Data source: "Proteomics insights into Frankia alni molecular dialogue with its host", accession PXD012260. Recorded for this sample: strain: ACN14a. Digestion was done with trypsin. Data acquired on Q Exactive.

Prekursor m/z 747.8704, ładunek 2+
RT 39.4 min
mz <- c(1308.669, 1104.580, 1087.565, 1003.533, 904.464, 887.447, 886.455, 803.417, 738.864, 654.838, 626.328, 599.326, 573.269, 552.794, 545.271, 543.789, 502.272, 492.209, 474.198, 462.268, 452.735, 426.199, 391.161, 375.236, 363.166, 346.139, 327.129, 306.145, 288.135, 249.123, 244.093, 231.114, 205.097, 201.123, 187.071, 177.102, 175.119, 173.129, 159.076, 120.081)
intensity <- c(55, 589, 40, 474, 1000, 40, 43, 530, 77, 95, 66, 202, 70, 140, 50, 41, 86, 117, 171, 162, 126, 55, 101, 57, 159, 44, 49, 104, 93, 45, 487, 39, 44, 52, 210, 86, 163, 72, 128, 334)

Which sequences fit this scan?
DAGFTVTGFHSTVR 0.99

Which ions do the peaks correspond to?
120.081 → immonium F
159.076 → a2
173.129 → int TV-CO
175.119 → y1
177.102 → int GF-CO
187.071 → b2
201.123 → int TV
205.097 → int GF
231.114 → int FT-H2O
244.093 → b3
249.123 → int FT
288.135 → int GFT-H2O
306.145 → int GFT
363.166 → a4
375.236 → y3
391.161 → b4
452.735 → y8++
462.268 → y4
474.198 → b5-H2O
492.209 → b5
502.272 → y9++
543.789 → y10-H2O++
552.794 → y10++
573.269 → b6-H2O
599.326 → y5
626.328 → y11++
654.838 → y12++
738.864 → parent-H2O++
803.417 → y7
886.455 → y8-H2O
904.464 → y8
1003.533 → y9
1104.580 → y10
1308.669 → y12

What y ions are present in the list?
y1, y3, y4, y5, y7, y8, y9, y10, y11 and y12.

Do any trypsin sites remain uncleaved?
None.

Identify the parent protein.
S-adenosylmethionine transferase (FRAAL0300, Q0RTX0), residues 196 to 209.